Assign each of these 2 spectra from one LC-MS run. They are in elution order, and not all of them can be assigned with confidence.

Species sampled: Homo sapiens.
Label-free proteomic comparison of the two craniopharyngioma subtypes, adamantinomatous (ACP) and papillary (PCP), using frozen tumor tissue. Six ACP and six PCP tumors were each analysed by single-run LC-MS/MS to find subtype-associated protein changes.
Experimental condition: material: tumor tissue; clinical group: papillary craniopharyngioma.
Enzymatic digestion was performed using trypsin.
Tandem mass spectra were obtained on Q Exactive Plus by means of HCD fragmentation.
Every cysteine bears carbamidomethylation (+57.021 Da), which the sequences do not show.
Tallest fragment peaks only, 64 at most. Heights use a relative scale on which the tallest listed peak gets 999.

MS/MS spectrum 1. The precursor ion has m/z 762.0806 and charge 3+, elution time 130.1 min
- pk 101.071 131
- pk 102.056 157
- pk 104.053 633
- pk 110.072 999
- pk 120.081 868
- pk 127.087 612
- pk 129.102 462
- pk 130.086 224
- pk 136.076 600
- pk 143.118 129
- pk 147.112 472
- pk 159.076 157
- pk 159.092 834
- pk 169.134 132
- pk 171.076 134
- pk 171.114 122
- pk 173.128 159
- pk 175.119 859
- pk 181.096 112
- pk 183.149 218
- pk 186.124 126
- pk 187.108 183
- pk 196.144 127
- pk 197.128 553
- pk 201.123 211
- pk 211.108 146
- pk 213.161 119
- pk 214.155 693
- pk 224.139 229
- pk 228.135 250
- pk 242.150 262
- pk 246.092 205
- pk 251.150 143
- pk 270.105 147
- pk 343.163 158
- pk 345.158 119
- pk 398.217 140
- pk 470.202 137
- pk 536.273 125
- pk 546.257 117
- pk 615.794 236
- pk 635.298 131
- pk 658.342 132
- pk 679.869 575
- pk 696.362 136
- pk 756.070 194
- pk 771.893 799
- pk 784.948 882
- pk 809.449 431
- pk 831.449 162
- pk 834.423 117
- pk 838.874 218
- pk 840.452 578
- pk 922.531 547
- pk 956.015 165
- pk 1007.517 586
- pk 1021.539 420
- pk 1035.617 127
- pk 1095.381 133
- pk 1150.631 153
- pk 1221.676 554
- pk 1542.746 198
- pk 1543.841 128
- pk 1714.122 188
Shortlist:
  QLMNVEPIHADILLETYKR at M+1 [99%]
Monoisotopic mass: 2282.2093 Da | Observed mass: 2283.220 Da (M+1 peak)
Annotated peaks: 101.07 a1+ | 102.06 imm(E) | 104.05 imm(M) | 110.07 imm(H) | 136.08 imm(Y) | 175.12 y1+ | 214.16 a2+ | 224.14 b2-H2O+ | 242.15 b2+ | 246.09 int(MN) | 251.15 int(IH) | 345.16 int(MNV) | 470.20 b4-NH3+ | 615.79 b11-H2O++ | 679.87 y11++ | 696.36 y5+ | 756.07 precursor-NH3+++ | 784.95 y13++ | 809.45 y6+ | 840.45 y14-H2O++ | 922.53 y7+ | 956.02 y16++ | 1021.54 y17++ | 1035.62 y8+ | 1150.63 y9+ | 1221.68 y10+

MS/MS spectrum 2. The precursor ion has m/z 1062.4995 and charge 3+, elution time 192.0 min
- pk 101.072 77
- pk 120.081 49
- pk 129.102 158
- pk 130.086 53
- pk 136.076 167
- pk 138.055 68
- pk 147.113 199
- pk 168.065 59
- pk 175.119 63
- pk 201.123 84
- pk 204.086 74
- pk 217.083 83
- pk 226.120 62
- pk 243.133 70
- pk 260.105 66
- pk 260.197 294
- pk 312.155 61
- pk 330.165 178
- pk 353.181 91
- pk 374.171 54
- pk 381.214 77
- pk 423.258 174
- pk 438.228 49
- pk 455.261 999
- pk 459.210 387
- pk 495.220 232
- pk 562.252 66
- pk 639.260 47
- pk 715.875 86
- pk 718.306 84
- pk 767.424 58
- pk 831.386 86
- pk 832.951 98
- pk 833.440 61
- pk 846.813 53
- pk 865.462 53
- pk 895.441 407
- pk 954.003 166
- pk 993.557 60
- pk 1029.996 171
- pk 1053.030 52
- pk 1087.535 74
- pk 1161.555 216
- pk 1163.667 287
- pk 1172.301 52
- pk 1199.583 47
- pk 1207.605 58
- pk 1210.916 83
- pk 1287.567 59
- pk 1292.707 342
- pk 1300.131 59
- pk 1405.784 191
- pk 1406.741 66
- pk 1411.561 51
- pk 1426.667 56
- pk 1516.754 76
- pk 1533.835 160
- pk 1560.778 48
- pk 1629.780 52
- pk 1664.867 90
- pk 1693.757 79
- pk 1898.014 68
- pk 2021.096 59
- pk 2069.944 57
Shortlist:
  TDLEMQIESLNEELAYMKKNHEEEMK at M+3 [55%]
Observed mass: 3184.477 Da (M+3 peak)
Annotated peaks: 101.07 imm(Q) | 129.10 y1-H2O+ | 130.09 y1-NH3+ | 136.08 imm(Y) | 147.11 y1+ | 217.08 b2+ | 260.11 y4-NH3++ | 312.16 b3-H2O+ | 330.17 b3+ | 459.21 b4+ | 718.31 b6+ | 831.39 b7+